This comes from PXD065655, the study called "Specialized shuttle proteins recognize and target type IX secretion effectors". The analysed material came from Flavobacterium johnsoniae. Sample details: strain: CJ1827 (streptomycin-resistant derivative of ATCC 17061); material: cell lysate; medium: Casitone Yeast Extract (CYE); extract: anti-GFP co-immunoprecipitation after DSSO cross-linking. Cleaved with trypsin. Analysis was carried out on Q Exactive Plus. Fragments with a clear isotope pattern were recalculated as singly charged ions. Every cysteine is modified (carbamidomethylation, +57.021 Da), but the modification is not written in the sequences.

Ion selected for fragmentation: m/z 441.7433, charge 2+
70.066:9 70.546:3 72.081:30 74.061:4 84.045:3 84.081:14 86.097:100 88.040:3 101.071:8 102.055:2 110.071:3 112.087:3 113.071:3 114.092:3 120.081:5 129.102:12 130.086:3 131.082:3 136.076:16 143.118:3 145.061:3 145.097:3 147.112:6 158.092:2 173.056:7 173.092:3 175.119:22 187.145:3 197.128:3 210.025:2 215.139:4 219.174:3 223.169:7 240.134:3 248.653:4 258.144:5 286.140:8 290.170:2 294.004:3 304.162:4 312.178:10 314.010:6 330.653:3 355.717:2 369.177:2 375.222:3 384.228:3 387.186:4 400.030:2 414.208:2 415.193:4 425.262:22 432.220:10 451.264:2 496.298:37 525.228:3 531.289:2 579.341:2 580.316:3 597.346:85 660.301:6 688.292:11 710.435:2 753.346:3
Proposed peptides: {"DGLTALHR": "99%"}
Modified residues: none | Elemental formula: C37H63N13O12 | Monoisotopic mass: 881.4719 Da | Precursor error: +0.2 ppm | Share of listed intensity explained: 64% | Bonds covered: 7 of 7 | Protein: Uncharacterized protein (BKM63_19670, A0A1J7C3A5) | Taxon: Flavobacterium johnsoniae | Order not fixed by the main ion series: none
Identified fragments: 74.06 = imm T, 86.10 = imm L/I, 88.04 = a1, 110.07 = imm H, 112.09 = imm R-NH3, 145.06 = a2, 145.10 = internal TA-CO, 158.09 = y1-NH3, 173.06 = b2, 173.09 = internal TA, 175.12 = y1, 187.15 = internal LT-CO, 197.13 = internal LT-H2O, 215.14 = internal LT, 248.65 = y4^2, 258.14 = a3, 286.14 = b3, 290.17 = y5-H2O^2, 312.18 = y2, 355.72 = y6^2, 369.18 = b4-H2O, 375.22 = y7-H2O^2, 384.23 = y7^2, 387.19 = b4, 425.26 = y3, 496.30 = y4, 579.34 = y5-H2O, 580.32 = y5-NH3, 597.35 = y5, 710.44 = y6